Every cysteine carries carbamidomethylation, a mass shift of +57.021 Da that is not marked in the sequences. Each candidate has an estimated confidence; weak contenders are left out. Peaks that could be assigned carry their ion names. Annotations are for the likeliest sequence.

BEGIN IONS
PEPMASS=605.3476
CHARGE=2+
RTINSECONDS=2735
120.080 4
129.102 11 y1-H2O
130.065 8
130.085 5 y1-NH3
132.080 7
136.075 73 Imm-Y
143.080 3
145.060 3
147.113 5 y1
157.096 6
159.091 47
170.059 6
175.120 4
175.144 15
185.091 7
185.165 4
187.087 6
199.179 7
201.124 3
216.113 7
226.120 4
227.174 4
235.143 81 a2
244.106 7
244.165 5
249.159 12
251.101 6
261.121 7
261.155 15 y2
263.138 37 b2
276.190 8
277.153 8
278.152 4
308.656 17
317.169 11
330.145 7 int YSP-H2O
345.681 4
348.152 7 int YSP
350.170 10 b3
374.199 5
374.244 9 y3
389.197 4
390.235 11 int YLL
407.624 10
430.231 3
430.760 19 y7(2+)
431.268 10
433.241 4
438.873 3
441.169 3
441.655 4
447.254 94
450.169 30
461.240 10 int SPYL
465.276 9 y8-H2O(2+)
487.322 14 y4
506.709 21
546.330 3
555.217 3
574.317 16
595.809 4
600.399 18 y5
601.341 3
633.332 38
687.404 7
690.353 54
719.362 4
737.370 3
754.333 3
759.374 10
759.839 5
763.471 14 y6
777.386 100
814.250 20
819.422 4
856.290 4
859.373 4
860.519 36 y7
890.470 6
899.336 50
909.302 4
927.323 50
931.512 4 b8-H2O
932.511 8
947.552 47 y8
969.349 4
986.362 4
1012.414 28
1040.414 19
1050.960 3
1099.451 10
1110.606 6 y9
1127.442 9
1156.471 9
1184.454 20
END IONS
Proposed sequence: VYSPYLLINK (firm, 99%)
Formula: C59H92N12O15
Calculated monoisotopic mass: 1208.6805 Da
Precursor error: +0.1 ppm
Matched intensity: 32%
Backbone bonds with an ion: 9 of 9
Species: Caenorhabditis elegans
Precursor neutral mass: 1208.681 Da
Stretches of unproven order: none

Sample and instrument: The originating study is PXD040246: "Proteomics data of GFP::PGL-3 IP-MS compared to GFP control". The specimen is from Caenorhabditis elegans. Experimental condition: material: embryos; treatment: heat stress (26 °C); extract: GFP-Trap immunoprecipitation. The digestion used trypsin. Data were collected with HCD fragmentation on Orbitrap Exploris 480.